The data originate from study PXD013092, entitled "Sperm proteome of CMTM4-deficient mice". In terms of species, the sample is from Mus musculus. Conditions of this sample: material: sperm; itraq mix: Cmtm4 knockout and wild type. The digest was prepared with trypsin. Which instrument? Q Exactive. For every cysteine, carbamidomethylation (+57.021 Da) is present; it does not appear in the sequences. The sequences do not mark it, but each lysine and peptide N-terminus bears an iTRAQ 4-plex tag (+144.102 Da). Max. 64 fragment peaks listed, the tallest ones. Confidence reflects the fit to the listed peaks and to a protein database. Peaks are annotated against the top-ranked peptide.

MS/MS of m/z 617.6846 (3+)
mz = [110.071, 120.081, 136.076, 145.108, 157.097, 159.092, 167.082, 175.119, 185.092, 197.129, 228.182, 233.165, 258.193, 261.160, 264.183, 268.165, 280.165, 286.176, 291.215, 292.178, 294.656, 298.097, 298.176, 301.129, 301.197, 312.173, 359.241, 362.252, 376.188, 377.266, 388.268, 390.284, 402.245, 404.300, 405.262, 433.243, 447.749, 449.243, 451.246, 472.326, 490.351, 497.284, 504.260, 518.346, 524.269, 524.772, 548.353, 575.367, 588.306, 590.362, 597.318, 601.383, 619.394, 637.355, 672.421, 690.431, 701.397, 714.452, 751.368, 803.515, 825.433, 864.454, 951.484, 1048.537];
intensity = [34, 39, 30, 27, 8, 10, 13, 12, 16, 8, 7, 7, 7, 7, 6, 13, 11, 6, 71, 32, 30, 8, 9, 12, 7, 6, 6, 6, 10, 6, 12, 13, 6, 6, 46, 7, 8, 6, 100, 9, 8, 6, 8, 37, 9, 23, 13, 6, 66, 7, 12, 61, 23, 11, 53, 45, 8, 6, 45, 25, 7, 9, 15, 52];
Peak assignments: {"Imm-H": 110.071, "Imm-F": 120.081, "Imm-Y": 136.076, "whole tag": 145.108, "internal PS-CO": 157.097, "internal PS-H2O": 167.082, "internal PS": 185.092, "a1": 264.183, "internal ITA-H2O": 268.165, "internal LPS-H2O": 280.165, "internal ITA": 286.176, "y1": 291.215, "b1": 292.178, "y3^2": 294.656, "internal HC": 298.097, "internal LPS": 298.176, "internal YH": 301.129, "y4^2": 376.188, "a2": 377.266, "b2": 405.262, "y2": 451.246, "a3": 490.351, "b3": 518.346, "y7^2": 524.772, "y3": 588.306, "b4-H2O": 601.383, "b4": 619.394, "b5-H2O": 672.421, "b5": 690.431, "y4": 751.368, "b6": 803.515, "y5": 864.454, "y6": 951.484, "y7": 1048.537}
Peptide candidates:
1) FIITALPSIYHCK (0.99)
Modified residues: only the fixed ones
Molecular formula: C82[13C]6H139N19[15N]2O20S
Monoisotopic mass: 1850.0368 Da
Bonds covered: 12 of 12
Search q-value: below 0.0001
Source protein: Thioredoxin-related transmembrane protein 1 (Tmx1, Q8VBT0)
Protein positions: 95-107
Measured neutral mass: 1850.032 Da